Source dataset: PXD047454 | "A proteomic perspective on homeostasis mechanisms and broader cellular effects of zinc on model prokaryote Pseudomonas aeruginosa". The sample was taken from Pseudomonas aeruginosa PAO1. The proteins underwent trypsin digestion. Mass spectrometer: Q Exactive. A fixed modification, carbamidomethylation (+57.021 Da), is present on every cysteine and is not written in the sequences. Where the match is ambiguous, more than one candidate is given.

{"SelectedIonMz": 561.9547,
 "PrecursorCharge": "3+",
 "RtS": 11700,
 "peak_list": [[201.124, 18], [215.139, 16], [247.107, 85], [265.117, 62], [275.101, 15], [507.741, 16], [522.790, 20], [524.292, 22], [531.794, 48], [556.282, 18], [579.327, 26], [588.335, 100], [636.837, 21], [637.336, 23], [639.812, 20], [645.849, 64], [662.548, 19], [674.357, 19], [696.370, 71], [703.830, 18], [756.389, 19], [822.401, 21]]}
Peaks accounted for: 531.794: y9(2+), 588.335: y10(2+), 645.849: y11(2+), 696.370: y12(2+), 522.790: y9-H2O(2+), 579.327: y10-H2O(2+), 636.837: y11-H2O(2+), 637.336: y11-NH3(2+), 275.101: b2-H2O, 265.117: a2, 556.282: precursor-NH3(3+)
ID: EYTDLPALLLEQIK, carrying a calcium ion in place of two protons (+37.947 Da) at an undetermined site (25%) or something unlisted (75%)
Observed mass: 1682.842 Da